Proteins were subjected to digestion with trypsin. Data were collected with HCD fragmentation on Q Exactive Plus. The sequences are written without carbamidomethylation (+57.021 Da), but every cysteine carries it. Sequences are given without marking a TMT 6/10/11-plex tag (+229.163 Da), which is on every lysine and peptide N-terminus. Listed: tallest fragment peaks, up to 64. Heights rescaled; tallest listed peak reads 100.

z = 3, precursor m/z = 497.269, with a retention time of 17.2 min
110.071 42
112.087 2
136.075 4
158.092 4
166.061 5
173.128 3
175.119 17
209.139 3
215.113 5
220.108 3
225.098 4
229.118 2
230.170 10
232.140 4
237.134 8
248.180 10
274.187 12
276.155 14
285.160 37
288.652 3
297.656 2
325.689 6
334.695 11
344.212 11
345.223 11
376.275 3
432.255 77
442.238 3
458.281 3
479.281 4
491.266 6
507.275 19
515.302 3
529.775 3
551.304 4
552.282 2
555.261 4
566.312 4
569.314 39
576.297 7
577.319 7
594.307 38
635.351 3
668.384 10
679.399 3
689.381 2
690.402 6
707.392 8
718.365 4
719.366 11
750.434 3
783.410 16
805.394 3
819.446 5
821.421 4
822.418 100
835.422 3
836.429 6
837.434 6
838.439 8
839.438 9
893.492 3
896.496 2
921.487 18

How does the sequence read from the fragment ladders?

The neutral mass is 1488.785 Da for the 3+ precursor at m/z 497.269.

Starting from water plus a proton (19.018), the y series reads from the C-terminus:
y1 175.119: +156.101 = R
y2 232.140: +57.021 = G
y3 345.223: +113.083 = L/I
y4 432.255: +87.032 = S
y5 569.314: +137.059 = H
y6 668.384: +99.070 = V
y7 783.410: +115.026 = D
y8 896.496: +113.086 = L/I
What is left from the last y ion to MH+: 593.30 = an unresolved gap

Series: b; read from: N-terminus; start: a proton (1.007):
b1 344.212: +343.205 = N with the terminal +229.16
b2 507.275: +163.063 = Y
b3 594.307: +87.032 = S
b4 707.392: +113.085 = L/I
b5 822.418: +115.026 = D
b6 921.487: +99.069 = V

The sequence assigned to this spectrum is NYSIDVHSIGR, and its computed mass is 1488.789 Da. The steps do not tell L from I, so the letters chosen there are not shown by the ladders.

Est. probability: 99%
Annotation: 110.07: imm H, 112.09: imm R-NH3, 136.08: imm Y, 158.09: y1-NH3, 175.12: y1, 209.14: VH-CO internal, 215.11: y2-NH3, 225.10: HS internal, 229.12: ID internal, 230.17: cleaved tag, 232.14: y2, 237.13: VH internal, 276.16: y5-H2O++, 285.16: y5++, 325.69: y6-H2O++, 334.70: y6++, 344.21: b1, 345.22: y3, 432.26: y4, 479.28: a2, 491.27: precursor-H2O+++, 507.28: b2, 529.78: b7++, 551.30: y5-H2O, 552.28: y5-NH3, 566.31: a3, 569.31: y5, 576.30: b3-H2O, 594.31: b3, 668.38: y6, 679.40: a4, 689.38: b4-H2O, 707.39: b4, 783.41: y7, 805.39: b5-NH3, 822.42: b5, 893.49: a6, 896.50: y8, 921.49: b6